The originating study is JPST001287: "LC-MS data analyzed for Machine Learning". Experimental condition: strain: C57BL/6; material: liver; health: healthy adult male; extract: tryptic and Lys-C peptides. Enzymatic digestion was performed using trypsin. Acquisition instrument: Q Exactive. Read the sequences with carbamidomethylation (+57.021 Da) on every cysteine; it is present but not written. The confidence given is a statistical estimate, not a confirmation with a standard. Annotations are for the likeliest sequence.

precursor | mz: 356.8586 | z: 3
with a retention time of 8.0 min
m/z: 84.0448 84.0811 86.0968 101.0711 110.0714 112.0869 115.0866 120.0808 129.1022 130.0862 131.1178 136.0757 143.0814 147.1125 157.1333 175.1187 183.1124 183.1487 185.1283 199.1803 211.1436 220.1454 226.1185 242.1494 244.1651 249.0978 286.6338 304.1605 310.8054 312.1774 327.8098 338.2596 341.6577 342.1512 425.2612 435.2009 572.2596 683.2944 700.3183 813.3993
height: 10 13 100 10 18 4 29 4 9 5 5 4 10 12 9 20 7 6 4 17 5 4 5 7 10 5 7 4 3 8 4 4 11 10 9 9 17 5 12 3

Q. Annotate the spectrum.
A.
84.0448,imm E-H2O
86.0968,imm L/I
101.0711,imm Q
110.0714,imm H
112.0869,imm R-NH3
115.0866,a2+
143.0814,b2+
157.1333,internal AL-CO
175.1187,y1+
185.1283,internal AL
242.1494,internal IQ
286.6338,y4++
304.1605,y2+
341.6577,y5-H2O++
342.1512,y5-NH3++
435.2009,y3+
572.2596,y4+
683.2944,y5-NH3+
700.3183,y5+
813.3993,y6+

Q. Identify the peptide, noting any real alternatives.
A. AALIQHMER (99%)

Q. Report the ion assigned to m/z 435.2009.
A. The peak at m/z 435.2009 is the ion y3+, which here means the last 3 residues (MER), charge 1+.